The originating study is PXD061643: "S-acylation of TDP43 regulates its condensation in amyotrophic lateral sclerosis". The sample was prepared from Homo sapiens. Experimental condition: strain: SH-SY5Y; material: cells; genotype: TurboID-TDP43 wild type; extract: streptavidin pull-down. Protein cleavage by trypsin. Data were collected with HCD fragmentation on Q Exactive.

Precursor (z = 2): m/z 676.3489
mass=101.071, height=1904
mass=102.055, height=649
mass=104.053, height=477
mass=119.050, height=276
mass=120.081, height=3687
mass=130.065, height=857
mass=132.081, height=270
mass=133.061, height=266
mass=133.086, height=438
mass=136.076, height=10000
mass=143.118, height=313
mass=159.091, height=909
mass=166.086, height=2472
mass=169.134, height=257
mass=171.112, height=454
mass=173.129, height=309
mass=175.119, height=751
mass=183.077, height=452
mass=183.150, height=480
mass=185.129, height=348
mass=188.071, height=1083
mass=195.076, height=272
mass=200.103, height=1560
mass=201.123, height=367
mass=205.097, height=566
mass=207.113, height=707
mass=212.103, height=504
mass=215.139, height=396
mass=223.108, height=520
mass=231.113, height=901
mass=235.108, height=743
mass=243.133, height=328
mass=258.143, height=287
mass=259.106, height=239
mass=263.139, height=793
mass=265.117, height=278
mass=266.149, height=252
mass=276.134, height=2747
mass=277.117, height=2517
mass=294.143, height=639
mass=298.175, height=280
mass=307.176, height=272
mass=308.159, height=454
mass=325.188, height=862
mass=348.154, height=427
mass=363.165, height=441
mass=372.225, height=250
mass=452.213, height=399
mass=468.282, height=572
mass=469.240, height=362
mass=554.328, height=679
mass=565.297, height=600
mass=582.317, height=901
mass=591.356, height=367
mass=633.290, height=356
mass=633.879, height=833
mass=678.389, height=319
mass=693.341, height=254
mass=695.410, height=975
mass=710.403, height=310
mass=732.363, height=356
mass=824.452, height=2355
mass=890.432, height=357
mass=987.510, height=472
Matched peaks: 166.086 is y1 +F; 294.143 is y2 +Q; 212.103 is b2 +NP; 325.188 is b3 +I; 469.240 is b5 +SG; 582.317 is b6 +L; 695.410 is b7 +L; 824.452 is b8 +E; 987.510 is b9 +Y; 276.134 is y2-H2O; 277.117 is y2-NH3; 348.154 is y3-NH3; 195.076 is b2-NH3; 307.176 is b3-H2O; 308.159 is b3-NH3; 452.213 is b5-NH3; 565.297 is b6-NH3; 678.389 is b7-NH3; 554.328 is a6; 143.118 is GL-CO internal; 171.112 is GL internal; 173.129 is IS-CO internal; 200.103 is AQ internal; 201.123 is IS internal; 207.113 is YA-CO internal; 215.139 is LE-CO internal; 235.108 is YA internal; 243.133 is LE internal; 258.143 is ISG internal; 298.175 is PIS internal; 363.165 is YAQ internal; 468.282 is PISGL internal; 101.071 is immonium Q; 102.055 is immonium E; 120.081 is immonium F; 136.076 is immonium Y
Best candidate: NPISGLLEYAQF, 99%
Formula: C63H94N14O19
Theoretical neutral mass: 1350.6820 Da
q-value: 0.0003
Protein's organism: Homo sapiens
Measured neutral mass: 1350.683 Da
Peptide ends: one end was not made by the enzyme
Residues whose order the peaks leave open: N1-P2, S4-G5